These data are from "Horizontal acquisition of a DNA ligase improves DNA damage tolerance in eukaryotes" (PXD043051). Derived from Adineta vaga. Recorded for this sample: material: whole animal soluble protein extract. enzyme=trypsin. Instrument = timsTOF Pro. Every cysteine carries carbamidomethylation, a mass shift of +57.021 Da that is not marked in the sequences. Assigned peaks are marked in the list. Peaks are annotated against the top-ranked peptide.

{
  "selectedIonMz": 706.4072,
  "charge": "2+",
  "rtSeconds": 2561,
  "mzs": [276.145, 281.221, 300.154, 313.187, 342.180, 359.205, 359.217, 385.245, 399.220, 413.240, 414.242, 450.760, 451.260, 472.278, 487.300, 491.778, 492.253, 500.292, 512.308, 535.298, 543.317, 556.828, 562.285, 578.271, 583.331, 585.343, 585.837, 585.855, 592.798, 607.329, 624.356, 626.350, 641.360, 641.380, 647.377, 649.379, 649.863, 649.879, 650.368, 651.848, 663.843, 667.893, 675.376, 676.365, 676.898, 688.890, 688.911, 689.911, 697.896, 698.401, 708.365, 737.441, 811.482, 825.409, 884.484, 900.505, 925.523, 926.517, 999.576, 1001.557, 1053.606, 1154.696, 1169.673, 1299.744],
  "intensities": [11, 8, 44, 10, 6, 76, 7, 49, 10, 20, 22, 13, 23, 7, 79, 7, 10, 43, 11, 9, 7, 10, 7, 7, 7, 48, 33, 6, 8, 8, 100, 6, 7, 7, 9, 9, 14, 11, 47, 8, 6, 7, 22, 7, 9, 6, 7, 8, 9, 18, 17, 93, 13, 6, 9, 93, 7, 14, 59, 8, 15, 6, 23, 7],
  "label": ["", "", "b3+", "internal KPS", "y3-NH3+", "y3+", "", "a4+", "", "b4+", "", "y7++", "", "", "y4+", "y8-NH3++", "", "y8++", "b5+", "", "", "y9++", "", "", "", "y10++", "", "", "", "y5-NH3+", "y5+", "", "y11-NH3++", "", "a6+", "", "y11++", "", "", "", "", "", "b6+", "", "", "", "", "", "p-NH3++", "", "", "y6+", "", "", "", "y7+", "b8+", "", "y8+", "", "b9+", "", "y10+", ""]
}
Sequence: IEGIVYLHKPSR
Reliability: 99%
Lower-ranked matches: none close
PTMs: none
Molecular formula: C65H106N18O17
Calculated monoisotopic mass: 1410.7983 Da
Precursor mass error: +1.1 ppm
Cleavages seen: 9 of 11
Precursor neutral mass: 1410.800 Da